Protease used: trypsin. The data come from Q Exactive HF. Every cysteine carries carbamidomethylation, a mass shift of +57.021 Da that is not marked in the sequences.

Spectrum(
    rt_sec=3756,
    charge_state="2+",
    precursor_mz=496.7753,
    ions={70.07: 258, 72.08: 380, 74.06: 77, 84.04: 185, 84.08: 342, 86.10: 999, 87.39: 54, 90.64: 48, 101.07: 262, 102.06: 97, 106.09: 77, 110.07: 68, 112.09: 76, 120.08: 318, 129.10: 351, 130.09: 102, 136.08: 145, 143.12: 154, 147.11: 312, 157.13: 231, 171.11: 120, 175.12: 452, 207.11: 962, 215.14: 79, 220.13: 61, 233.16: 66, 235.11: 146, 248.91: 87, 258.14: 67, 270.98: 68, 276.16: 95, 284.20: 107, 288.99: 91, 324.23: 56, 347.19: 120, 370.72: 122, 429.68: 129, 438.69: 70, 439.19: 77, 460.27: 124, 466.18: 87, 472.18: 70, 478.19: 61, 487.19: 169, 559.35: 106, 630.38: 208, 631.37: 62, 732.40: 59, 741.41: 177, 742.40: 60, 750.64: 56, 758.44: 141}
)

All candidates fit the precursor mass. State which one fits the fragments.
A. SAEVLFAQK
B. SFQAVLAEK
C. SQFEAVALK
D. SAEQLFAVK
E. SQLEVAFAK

(B)
Matched ions (b and y): 1 for A, 8 for B, 2 for C, 1 for D and 1 for E.

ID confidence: firm, 99%
Annotated peaks:
* 72.08 = Imm-V
* 84.04 = Imm-E-H2O
* 84.08 = Imm-K-NH3
* 86.10 = Imm-L/I
* 101.07 = Imm-Q
* 102.06 = Imm-E
* 120.08 = Imm-F
* 129.10 = y1-H2O+
* 130.09 = y1-NH3+
* 143.12 = int. AV-CO
* 147.11 = y1+
* 171.11 = int. AV
* 207.11 = a2+
* 235.11 = b2+
* 258.14 = y2-H2O+
* 276.16 = y2+
* 284.20 = int. AVL
* 347.19 = y3+
* 370.72 = y7-H2O++
* 460.27 = y4+
* 559.35 = y5+
* 630.38 = y6+
* 741.41 = y7-NH3+
* 758.44 = y7+